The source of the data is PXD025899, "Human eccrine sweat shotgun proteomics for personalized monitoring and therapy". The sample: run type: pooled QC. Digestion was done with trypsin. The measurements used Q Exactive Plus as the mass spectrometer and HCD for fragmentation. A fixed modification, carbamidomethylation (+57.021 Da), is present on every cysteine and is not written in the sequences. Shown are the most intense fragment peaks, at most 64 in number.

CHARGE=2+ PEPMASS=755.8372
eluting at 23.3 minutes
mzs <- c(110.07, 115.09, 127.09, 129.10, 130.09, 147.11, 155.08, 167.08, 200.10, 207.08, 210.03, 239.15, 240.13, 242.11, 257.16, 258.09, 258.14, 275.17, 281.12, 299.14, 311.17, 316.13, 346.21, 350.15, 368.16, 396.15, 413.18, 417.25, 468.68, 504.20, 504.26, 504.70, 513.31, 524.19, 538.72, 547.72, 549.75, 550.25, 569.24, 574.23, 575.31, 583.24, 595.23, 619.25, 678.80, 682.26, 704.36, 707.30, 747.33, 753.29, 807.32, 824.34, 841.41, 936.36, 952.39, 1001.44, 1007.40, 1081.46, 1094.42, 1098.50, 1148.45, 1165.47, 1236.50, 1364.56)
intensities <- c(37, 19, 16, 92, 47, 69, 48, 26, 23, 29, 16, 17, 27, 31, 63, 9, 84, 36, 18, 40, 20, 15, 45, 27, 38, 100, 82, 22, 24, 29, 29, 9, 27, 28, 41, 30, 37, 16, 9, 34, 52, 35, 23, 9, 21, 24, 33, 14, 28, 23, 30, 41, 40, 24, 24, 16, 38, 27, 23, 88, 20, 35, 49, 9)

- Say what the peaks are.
  y1 +K = 147.11; y2 +Q = 275.17; y3 +A = 346.21; y4 +A = 417.25; y6 +AS = 575.31; y7 +E = 704.36; y8 +H = 841.41; y9 +C = 1001.44; y10 +P = 1098.50; y10++ = 549.75; y13++ +SGN = 678.80; y14++ +G = 707.30; b2 +PG = 155.08; b3 +S = 242.11; b4 +G = 299.14; b5 +N = 413.18; b8 +PCH = 807.32; b9 +E = 936.36; b9++ = 468.68; b10 +A = 1007.40; b10++ = 504.20; b11 +S = 1094.42; b11++ = 547.72; b12 +A = 1165.47; b12++ = 583.24; b13 +A = 1236.50; b14 +Q = 1364.56; y1-H2O = 129.10; y1-NH3 = 130.09; y2-H2O = 257.16; y2-NH3 = 258.14; y10-NH3 = 1081.46; b4-H2O = 281.12; b5-NH3 = 396.15; b11-H2O++ = 538.72; b12-NH3 = 1148.45; b12-H2O++ = 574.23; a2 = 127.09; p-NH3++ = 747.33; int(AQ) = 200.10; int(PC) = 258.09; int(GSGN) = 316.13; int(PCHE) = 524.19; int(PCHEA) = 595.23; int(PCHEAS) = 682.26; imm. H = 110.07

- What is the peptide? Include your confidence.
  PGSGNPCHEASAAQK
Conf.: 99%

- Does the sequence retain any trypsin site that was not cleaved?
  The peptide contains none.

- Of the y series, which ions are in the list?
  y1, y2, y3, y4, y6, y7, y8, y9, y10, y13 and y14.

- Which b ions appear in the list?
  b2, b3, b4, b5, b8, b9, b10, b11, b12, b13 and b14.

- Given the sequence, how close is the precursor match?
  The computed m/z is 755.8388; the error is therefore -2.1 ppm.